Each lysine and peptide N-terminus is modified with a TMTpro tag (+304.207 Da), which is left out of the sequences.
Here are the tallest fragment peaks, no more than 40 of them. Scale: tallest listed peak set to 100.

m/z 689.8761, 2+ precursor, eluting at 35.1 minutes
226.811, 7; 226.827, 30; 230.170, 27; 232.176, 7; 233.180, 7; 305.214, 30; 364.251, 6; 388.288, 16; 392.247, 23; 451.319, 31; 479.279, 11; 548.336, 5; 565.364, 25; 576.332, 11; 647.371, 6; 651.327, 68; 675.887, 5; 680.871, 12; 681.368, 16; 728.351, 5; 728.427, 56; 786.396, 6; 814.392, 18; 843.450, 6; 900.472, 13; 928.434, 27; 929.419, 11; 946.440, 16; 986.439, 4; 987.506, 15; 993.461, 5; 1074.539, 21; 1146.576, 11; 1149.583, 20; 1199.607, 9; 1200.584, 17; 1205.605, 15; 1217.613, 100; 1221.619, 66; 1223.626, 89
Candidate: SSGDYNK, confident, 99%
Mods: only the fixed ones
Molecular formula: C47[13C]14H97N11[15N]4O20
Calculated mass: 1377.7385 Da
Mass error: -0.6 ppm
Explained intensity: 42%
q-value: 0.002
Residues whose order the peaks leave open: none
Annotated peaks: 305.21 intact tag, 364.25 a1, 392.25 b1, 451.32 y1, 479.28 b2, 548.34 y2-17, 565.36 y2, 651.33 b4, 680.87 prec-18^2+, 681.37 prec-17^2+, 728.43 y3, 786.40 a5, 814.39 b5, 843.45 y4, 900.47 y5, 928.43 b6, 987.51 y6

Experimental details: Digestion was done with trypsin. The instrument was Orbitrap Fusion Lumos.